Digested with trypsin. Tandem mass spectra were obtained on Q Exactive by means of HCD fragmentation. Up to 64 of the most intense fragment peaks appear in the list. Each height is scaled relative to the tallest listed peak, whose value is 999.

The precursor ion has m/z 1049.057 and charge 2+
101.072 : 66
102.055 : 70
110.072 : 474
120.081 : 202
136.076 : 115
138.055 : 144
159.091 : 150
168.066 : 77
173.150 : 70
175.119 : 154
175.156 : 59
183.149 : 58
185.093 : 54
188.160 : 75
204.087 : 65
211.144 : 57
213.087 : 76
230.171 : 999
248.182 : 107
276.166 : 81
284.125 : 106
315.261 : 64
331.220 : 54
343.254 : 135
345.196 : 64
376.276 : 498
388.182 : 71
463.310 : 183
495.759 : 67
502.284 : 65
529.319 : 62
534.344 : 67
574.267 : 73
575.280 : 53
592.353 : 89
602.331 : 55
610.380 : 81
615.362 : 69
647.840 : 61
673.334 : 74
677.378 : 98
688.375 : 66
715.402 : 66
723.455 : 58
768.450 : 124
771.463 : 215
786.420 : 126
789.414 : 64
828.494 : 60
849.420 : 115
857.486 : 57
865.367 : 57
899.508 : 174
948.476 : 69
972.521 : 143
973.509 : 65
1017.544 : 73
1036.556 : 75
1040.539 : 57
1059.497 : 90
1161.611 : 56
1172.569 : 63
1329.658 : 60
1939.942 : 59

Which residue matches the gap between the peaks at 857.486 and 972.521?
A gap of 115.035 fits aspartate (D), residue mass 115.027.

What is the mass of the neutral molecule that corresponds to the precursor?
2096.099 Da, found by subtracting 1.00728 from the m/z and multiplying the difference by 2.

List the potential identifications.
[TMT6plex]-TGNLIEDIEDGTFSK[TMT6plex] [high, 99%]

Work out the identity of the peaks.
y1 (376.276) | y2 (463.310) | y3 (610.380) | y5 (768.450) | b1 (331.220) | b3 (502.284) | b4 (615.362) | b6 (857.486) | b7 (972.521) | b10 (1329.658) | y12-18^2 (789.414) | precursor-17^2 (1040.539) | imm E (102.055) | imm F (120.081) | intact tag (230.171)

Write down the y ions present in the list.
y1, y2, y3 and y5.